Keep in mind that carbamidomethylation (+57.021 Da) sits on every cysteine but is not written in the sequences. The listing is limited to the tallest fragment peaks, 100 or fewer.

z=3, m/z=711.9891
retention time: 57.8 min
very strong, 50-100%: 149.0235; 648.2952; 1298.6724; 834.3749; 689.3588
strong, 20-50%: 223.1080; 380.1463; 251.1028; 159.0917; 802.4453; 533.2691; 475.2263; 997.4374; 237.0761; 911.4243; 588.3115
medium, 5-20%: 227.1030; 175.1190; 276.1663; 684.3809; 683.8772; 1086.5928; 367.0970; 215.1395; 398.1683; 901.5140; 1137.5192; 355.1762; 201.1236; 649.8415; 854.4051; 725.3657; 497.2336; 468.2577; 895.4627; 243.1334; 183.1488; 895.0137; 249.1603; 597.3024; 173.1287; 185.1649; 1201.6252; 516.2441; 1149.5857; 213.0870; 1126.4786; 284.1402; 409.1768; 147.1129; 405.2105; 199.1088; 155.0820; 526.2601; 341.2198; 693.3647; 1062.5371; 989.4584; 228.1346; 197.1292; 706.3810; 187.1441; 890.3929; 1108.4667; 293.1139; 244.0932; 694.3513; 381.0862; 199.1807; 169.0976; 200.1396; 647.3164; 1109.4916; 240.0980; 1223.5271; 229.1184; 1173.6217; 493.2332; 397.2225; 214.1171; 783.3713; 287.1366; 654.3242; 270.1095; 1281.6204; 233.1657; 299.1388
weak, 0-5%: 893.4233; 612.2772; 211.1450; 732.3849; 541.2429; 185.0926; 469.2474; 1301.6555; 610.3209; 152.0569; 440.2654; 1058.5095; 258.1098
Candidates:
1. APWIEQEGPEYWDQETR: 99%
Backbone bonds with an ion: 15 of 16 | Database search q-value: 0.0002 | From protein: HLA class I histocompatibility antigen, A alpha chain (HLA-A, P04439) | Observed mass: 2132.945 Da | Order taken from the database: A1-P2
Ion assignments: 159.0917: W immonium; 169.0976: b2; 175.1190: y1; 276.1663: y2; 355.1762: b3; 397.2225: internal PWI; 405.2105: y3; 409.1768: y6-NH3^2+; 440.2654: a4; 468.2577: b4; 516.2441: y4-NH3; 533.2691: y4; 597.3024: b5; 612.2772: y9^2+; 648.2952: y5; 654.3242: internal PWIEQ; 725.3657: b6; 783.3713: internal PWIEQE; 834.3749: y6; 854.4051: b7; 890.3929: y14^2+; 893.4233: b8-H2O; 911.4243: b8; 997.4374: y7; 1108.4667: y8-H2O; 1126.4786: y8; 1137.5192: b10; 1223.5271: y9

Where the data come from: Sample from Homo sapiens. The sample: material: dermis (de-epithelialized skin); extract: 0.5 M sodium chloride (loosely bound ECM fraction). Proteins were subjected to digestion with trypsin. Instrument = Q Exactive.